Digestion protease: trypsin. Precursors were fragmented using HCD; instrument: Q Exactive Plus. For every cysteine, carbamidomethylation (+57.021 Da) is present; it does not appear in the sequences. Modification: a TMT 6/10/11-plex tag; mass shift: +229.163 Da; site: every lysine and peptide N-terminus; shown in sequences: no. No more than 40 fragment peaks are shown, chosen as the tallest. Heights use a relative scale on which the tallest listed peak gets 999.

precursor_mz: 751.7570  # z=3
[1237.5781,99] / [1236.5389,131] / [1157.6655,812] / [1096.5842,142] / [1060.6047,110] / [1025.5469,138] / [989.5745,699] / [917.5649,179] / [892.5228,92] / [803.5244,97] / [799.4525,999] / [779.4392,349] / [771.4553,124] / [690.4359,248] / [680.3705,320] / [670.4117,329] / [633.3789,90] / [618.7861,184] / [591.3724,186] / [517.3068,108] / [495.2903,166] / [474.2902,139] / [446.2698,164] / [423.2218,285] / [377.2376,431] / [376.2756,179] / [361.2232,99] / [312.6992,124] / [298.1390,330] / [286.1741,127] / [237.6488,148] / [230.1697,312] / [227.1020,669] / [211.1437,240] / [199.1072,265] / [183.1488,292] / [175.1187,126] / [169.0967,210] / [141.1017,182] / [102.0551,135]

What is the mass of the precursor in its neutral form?
Evaluating 3 × (m/z − 1.00728) gives 2252.249 Da.

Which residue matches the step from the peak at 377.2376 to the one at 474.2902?
A residue mass of 97.0528, that of proline (P), matches the observed gap of 97.0526.

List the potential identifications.
FPPVEPEAPAPIVYASIAR [0.99]

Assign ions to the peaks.
799.4525 (b5) | 1157.6655 (y11) | 989.5745 (y9) | 227.1020 (int EP) | 377.2376 (b1) | 779.4392 (y7) | 298.1390 (int PEA) | 670.4117 (b4) | 680.3705 (y6) | 230.1697 (cleaved tag) | 183.1488 (int PI-CO) | 423.2218 (int PPVE) | 199.1072 (int EP-CO) | 211.1437 (int PI) | 169.0967 (int AP) | 141.1017 (int AP-CO) | 495.2903 (y9++) | 446.2698 (y4) | 1096.5842 (b8) | 474.2902 (b2) | 1025.5469 (b7) | 102.0551 (immonium E) | 175.1187 (y1) | 771.4553 (a5) | 1060.6047 (y10) | 517.3068 (y5) | 892.5228 (y8)

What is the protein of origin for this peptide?
Docking protein 3 (DOK3, A3R064), residues 294 to 312.